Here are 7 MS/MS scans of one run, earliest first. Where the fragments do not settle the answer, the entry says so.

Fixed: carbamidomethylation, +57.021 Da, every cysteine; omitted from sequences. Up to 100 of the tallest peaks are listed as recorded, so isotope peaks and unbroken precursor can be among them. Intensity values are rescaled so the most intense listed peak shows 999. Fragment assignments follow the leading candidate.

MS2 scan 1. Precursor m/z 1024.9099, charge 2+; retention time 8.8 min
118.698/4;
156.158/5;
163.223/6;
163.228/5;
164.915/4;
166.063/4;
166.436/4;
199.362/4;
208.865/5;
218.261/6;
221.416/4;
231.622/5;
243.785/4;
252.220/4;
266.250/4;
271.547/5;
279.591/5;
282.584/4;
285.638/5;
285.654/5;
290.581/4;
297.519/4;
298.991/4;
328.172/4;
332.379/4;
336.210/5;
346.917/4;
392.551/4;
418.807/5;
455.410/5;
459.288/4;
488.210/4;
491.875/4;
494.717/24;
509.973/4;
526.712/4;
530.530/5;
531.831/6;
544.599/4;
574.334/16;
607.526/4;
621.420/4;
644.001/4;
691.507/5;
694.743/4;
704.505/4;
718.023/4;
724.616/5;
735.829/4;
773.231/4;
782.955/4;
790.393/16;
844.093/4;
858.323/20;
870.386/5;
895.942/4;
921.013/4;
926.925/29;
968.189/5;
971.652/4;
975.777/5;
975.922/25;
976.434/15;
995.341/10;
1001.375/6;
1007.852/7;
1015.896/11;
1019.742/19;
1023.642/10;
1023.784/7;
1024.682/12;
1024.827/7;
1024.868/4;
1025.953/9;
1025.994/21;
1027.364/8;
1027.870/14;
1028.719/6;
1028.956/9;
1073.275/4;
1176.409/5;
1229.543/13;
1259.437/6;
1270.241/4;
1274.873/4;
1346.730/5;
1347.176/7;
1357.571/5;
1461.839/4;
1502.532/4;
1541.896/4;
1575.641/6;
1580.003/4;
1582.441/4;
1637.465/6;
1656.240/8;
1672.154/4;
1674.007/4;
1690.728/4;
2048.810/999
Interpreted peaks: none
Best hit: none found
Precursor neutral mass: 2047.805 Da

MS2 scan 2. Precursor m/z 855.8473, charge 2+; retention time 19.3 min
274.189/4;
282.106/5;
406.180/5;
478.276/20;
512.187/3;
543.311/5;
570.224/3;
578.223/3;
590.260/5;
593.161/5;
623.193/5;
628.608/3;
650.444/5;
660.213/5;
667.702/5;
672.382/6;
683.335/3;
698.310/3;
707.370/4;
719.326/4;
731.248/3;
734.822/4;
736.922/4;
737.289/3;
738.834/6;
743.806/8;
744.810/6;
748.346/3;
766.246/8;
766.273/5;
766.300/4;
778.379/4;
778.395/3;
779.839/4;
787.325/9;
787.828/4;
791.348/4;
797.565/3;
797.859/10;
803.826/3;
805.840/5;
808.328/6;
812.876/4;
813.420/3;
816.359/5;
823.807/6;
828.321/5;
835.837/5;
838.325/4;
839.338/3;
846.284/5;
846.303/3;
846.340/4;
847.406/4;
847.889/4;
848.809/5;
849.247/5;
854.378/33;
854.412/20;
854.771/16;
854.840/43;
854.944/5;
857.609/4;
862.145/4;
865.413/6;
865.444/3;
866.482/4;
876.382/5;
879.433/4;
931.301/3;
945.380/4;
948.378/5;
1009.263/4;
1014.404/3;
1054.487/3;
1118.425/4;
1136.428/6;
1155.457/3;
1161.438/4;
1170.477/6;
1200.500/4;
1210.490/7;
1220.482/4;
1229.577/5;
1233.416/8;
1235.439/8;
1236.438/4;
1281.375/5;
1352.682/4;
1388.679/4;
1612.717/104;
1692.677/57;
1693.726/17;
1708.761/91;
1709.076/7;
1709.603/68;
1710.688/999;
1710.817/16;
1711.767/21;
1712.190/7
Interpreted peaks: y2 (274.189); y4 (478.276); y14^2 (743.806); b8 (766.300); y7 (778.379); y15^2 (787.325); y15^2 isotope (787.828); y8-H3PO4 (847.406); y8 (945.380); b12 (1233.416); parent (1710.688)
Best hit: HSGPNSADS(ph)ANDGFVR
Confidence: very low, 25%
Runners-up: HSGPNS(ph)ADSANDGFVR (very low, 20%); HS(ph)GPNSADSANDGFVR (very low, 15%)
Precursor neutral mass: 1709.680 Da

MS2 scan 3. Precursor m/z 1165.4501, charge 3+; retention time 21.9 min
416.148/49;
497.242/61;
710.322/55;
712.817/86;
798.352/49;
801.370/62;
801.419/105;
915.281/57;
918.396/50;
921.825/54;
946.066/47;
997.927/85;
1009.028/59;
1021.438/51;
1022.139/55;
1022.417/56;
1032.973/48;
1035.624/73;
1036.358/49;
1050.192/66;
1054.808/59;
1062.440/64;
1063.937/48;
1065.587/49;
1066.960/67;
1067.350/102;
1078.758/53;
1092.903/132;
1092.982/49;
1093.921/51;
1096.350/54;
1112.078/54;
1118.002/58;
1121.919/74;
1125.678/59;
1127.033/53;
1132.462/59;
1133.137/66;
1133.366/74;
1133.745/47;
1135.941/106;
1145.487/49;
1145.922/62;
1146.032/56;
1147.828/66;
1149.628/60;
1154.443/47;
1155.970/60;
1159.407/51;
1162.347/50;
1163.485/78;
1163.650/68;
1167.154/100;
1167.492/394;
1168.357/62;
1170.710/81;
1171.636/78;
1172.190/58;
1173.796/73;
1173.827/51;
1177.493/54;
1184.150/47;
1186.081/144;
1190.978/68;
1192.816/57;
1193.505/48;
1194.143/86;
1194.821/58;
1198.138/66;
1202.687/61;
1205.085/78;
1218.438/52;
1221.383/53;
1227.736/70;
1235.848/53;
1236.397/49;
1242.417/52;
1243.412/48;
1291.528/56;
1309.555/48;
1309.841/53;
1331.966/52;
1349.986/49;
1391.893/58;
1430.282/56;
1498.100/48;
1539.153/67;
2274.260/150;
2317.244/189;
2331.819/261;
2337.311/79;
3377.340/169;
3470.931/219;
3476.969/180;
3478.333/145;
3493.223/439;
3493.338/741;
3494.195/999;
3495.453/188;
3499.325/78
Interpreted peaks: none
Best hit: unidentified
Precursor neutral mass: 3493.328 Da

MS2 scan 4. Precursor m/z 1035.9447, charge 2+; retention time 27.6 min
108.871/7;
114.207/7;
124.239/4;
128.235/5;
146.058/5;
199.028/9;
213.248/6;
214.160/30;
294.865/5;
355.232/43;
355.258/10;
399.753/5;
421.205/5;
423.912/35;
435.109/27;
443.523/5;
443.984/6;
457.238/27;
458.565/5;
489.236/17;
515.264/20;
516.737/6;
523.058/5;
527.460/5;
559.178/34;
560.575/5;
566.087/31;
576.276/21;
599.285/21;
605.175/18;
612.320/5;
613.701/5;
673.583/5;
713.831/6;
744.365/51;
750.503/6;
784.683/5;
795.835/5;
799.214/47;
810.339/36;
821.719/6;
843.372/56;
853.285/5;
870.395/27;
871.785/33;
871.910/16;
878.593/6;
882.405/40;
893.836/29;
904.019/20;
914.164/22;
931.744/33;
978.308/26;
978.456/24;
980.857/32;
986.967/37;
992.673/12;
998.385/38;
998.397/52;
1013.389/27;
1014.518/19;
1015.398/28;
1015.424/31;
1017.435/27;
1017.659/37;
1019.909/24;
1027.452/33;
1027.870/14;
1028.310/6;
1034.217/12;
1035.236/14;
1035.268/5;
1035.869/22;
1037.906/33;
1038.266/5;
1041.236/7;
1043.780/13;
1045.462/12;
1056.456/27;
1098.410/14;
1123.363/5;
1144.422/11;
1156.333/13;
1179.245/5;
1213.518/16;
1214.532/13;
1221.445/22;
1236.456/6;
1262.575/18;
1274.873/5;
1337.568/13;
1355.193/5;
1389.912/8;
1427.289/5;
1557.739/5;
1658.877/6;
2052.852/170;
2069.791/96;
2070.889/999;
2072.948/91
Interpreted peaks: b3 (355.232); y4 (489.236); b4 (515.264); y5 (576.276); b5-NH3 (599.285); y7 (744.365); parent-H3PO4^2 (986.967); y9 (998.397); b9-NH3 (1056.456); parent (2070.889)
Best hit: QLLCTNEDVSS(ph)PASADQR
Confidence: medium, 75%
Runners-up: QLLCTNEDVS(ph)SPASADQR (very low, 15%)
Species: Homo sapiens
Precursor neutral mass: 2069.875 Da

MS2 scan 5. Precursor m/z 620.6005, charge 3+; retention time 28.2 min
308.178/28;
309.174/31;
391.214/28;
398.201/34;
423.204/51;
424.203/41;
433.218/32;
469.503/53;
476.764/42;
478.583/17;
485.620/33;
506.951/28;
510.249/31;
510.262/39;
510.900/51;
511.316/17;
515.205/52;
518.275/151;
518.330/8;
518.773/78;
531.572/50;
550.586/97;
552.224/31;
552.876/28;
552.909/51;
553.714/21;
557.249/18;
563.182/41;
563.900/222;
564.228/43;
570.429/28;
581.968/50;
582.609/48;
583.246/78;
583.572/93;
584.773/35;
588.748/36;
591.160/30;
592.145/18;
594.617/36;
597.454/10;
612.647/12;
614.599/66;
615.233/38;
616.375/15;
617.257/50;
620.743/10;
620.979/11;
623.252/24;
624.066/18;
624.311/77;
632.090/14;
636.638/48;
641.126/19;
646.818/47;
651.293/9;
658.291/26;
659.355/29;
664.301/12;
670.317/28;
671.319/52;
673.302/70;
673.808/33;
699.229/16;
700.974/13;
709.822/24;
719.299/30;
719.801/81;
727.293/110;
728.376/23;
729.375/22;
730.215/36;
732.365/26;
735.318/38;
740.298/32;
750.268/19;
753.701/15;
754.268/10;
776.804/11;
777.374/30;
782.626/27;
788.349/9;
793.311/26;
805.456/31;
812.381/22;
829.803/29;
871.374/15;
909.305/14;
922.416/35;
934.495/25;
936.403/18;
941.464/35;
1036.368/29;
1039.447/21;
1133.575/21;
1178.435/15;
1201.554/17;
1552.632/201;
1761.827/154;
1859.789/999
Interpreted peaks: b3 (308.178); b4 (423.204); b8^2 (476.764); y3 (515.205); b9-H3PO4^2 (518.275); b9-H3PO4^2 isotope (518.773); y12^3 (563.900); parent-H2O^3 (614.599); b11-H3PO4^2 (624.311); b11-H2O^2 (664.301); y10-H3PO4^2 (670.317); b11^2 (673.302); b11^2 isotope (673.808); y10^2 (719.299); y5 (727.293); y11^2 (776.804); b8-H2O (934.495); y11 (1552.632); parent (1859.789)
Best hit: LGHDPYRLT(ph)PDPY(ph)R
Confidence: fairly high, 90%
Runners-up: n/a
Explained intensity: 47%
Bond coverage: 6 of 13
Species: Homo sapiens
Precursor neutral mass: 1858.780 Da
Order taken from the database: L1-G2, P5-L8, P10-D11, P12-R14

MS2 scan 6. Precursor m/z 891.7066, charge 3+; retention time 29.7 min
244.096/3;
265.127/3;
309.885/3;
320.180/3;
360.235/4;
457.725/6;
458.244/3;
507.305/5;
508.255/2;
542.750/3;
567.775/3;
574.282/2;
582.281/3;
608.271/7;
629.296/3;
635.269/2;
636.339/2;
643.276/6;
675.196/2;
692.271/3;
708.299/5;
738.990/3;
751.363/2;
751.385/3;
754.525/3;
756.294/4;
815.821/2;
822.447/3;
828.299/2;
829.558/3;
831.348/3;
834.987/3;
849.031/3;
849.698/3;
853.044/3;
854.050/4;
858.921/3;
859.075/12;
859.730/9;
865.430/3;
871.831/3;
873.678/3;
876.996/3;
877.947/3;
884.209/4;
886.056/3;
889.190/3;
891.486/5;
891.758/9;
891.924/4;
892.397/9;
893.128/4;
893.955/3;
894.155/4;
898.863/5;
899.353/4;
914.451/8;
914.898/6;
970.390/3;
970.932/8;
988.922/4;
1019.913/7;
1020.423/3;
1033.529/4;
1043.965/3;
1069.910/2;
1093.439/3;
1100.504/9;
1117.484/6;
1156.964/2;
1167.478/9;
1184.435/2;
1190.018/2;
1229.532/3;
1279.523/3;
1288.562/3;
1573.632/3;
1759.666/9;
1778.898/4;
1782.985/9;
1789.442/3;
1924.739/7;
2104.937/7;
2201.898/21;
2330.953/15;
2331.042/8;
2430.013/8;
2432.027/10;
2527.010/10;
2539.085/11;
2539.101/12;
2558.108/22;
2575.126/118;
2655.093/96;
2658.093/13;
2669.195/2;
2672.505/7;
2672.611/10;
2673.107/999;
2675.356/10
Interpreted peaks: b2 (244.096); y3 (360.235); y7^2 (457.725); y4 (507.305); y10^2 (608.271); y5 (636.339); y11-NH3^2 (643.276); y6 (751.363); b13^2 (815.821); b14-NH3^2 (871.831); y7 (914.451); y15-NH3^2 (914.898); y16-H2O^2 (970.932); y9 (1100.504); y18-H2O^2 (1156.964); b12 (1573.632); b14 (1759.666); y17 (2201.898); y18 (2330.953); y19 (2430.013); b20 (2527.010); parent (2673.107)
Best hit: ENVEY(ph)IEREESDGEYDEFGRK
Confidence: very low, 25%
Runners-up: ENVEYIEREESDGEY(ph)DEFGRK (very low, 25%); ENVEYIEREES(ph)DGEYDEFGRK (very low, 5%)
Precursor neutral mass: 2672.098 Da

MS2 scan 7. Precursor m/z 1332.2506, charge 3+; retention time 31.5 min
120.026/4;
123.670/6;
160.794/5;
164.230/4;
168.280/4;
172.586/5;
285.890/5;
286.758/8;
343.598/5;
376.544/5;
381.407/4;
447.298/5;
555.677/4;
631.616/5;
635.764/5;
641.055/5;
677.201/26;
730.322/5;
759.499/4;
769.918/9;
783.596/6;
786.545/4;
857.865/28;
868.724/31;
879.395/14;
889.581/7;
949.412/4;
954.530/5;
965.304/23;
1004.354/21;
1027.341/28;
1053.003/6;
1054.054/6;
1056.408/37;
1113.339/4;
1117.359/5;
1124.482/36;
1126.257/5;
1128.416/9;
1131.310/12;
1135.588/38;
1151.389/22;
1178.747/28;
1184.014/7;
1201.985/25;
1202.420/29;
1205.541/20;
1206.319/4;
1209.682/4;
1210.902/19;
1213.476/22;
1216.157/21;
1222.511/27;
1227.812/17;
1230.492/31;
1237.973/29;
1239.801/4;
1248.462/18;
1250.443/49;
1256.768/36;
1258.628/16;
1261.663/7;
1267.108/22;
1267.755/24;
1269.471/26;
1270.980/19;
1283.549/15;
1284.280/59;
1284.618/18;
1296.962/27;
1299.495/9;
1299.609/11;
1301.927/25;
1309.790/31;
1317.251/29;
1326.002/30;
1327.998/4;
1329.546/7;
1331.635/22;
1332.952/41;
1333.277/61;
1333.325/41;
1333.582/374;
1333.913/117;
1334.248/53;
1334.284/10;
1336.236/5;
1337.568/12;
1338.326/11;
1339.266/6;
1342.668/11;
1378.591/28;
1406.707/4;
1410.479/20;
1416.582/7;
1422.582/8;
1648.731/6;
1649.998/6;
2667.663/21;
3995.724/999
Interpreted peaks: none
Best hit: unassigned
Precursor neutral mass: 3993.730 Da

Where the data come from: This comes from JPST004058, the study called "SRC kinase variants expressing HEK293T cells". Organism(s): Homo sapiens. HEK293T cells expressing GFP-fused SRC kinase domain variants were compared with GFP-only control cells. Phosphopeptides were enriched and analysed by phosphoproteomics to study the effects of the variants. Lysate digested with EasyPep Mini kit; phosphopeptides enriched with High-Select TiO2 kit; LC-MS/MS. Experimental condition: strain: HEK293T; material: cell lysate; extract: TiO2 phosphopeptide enrichment. The digestion used trypsin.